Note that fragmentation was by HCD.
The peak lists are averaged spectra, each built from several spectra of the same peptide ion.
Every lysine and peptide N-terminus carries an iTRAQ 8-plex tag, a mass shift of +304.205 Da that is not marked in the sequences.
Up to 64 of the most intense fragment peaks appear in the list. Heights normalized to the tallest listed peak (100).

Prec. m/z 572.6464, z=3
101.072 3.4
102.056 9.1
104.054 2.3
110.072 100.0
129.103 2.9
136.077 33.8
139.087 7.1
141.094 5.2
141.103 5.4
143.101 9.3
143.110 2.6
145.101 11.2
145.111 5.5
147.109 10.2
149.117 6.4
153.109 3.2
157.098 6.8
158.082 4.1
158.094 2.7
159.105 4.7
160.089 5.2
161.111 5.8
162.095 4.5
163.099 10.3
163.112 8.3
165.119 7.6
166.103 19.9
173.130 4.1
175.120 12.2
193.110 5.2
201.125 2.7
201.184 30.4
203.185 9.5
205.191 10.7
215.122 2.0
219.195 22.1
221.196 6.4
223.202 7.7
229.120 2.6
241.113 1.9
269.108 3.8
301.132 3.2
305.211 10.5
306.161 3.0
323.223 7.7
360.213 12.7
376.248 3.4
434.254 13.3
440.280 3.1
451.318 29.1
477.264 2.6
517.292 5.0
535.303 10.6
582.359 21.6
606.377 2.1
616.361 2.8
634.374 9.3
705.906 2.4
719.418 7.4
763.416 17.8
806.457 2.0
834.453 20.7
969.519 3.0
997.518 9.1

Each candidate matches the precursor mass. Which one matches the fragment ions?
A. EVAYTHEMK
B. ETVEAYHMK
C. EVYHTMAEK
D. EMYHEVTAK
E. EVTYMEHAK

B, i.e. ETVEAYHMK. b and y ions matched in the spectrum: 3 for A, 11 for B, 2 for C, 2 for D and 3 for E.

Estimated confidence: 99%
Interpreted peaks:
- 102.056: E immonium
- 104.054: M immonium
- 110.072: H immonium
- 136.077: Y immonium
- 173.130: internal TV-28
- 201.125: internal TV
- 229.120: internal VE
- 241.113: internal HM-28
- 269.108: internal HM
- 301.132: internal YH
- 305.211: tag ion
- 360.213: y3(2+)
- 434.254: b1
- 451.318: y1
- 477.264: y5(2+)
- 517.292: b2-18
- 535.303: b2
- 582.359: y2
- 606.377: a3
- 616.361: b3-18
- 634.374: b3
- 719.418: y3
- 763.416: b4
- 806.457: a5
- 834.453: b5
- 969.519: a6
- 997.518: b6